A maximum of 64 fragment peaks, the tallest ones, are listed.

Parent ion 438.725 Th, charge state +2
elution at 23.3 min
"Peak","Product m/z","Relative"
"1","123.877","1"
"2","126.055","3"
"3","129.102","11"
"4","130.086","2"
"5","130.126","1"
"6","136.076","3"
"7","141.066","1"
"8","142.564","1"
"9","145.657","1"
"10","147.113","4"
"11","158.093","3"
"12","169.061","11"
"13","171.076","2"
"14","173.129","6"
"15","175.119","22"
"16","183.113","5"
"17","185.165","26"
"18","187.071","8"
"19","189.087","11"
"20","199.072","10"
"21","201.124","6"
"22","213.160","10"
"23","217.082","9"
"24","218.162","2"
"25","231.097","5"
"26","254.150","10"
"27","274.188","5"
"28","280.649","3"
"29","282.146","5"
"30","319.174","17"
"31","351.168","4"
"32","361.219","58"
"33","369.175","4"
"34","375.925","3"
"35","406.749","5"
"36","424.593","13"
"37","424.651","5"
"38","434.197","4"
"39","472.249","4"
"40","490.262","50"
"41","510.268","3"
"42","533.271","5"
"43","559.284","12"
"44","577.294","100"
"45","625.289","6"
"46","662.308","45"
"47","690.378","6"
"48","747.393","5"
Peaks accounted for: y1 +R (175.119), y2 +V (274.188), y3 +S (361.219), y4 +E (490.262), y5 +S (577.294), y6 +L (690.378), y7 +G (747.393), b2 +EG (187.071), y1-NH3 (158.093), y4-H2O (472.249), y5-H2O (559.284), b2-H2O (169.061), b3-H2O (282.146), b4-H2O (369.175), int(LS-CO) (173.129), int(LS-H2O) (183.113), int(SE-CO) (189.087), int(SE-H2O) (199.072), int(LS) (201.124), int(SE) (217.082)
Best candidate: EGLSESVR
P(correct): 0.99
Modifications: none
Explained intensity: 63%
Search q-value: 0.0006
Precursor neutral mass: 875.435 Da

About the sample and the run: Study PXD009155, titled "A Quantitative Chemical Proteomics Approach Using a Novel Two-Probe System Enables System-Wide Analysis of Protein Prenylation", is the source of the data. The study covers Homo sapiens and Mus musculus. The digesting enzyme was trypsin. Which instrument? Q Exactive.